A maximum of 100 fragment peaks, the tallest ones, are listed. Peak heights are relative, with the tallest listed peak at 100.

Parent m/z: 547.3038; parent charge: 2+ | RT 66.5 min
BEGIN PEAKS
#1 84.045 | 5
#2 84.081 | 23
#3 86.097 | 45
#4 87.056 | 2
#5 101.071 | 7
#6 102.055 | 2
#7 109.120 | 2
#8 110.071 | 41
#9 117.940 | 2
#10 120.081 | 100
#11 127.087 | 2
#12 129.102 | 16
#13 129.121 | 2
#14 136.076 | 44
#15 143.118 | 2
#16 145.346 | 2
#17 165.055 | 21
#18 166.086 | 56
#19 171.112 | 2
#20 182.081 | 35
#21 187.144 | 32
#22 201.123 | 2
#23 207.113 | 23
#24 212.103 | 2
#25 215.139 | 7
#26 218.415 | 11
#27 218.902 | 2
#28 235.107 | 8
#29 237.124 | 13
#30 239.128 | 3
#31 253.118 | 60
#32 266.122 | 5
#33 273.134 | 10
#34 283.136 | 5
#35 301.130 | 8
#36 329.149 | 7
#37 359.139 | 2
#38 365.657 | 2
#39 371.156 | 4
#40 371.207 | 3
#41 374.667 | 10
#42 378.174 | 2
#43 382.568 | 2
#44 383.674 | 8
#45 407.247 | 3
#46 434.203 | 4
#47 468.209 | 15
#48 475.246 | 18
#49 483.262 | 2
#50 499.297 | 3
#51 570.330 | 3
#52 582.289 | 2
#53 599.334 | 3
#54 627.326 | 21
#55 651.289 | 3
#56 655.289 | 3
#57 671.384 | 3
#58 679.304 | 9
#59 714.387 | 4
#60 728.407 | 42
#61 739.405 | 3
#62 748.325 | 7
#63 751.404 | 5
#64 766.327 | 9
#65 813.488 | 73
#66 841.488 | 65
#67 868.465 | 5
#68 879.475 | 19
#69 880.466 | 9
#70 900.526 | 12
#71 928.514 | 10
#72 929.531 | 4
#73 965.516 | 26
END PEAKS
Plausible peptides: {"TLQRATGISF": "secure"}
Calculated mass: 1092.5928 Da
Mass error: +0.3 ppm
Matched intensity: 55%
Backbone bonds with an ion: 8 of 9
From protein: Splicing factor 3B subunit 3 (SF3B3, Q15393)
Species: Homo sapiens
Neutral mass: 1092.593 Da
Order not shown by the fragments: T1-L2
Identified fragments:
immonium Q-NH3	84.045
immonium L/I	86.097
immonium Q	101.071
immonium F	120.081
internal GI-CO	143.118
y1+	166.086
internal GI	171.112
a2+	187.144
internal IS	201.123
b2+	215.139
y2-H2O+	235.107
y2+	253.118
b4+	499.297
b5+	570.330
b6+	671.384
b7+	728.407
y7+	751.404
a8+	813.488
b8+	841.488
y8+	879.475
a9+	900.526
b9+	928.514

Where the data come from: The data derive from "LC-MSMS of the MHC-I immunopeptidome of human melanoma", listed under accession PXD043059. The sample originates from Homo sapiens. Sample details: extract: MHC class I immunoprecipitated peptides. The peptides under study were measured in the absence of a protease digestion step. Acquisition instrument: orbitrap.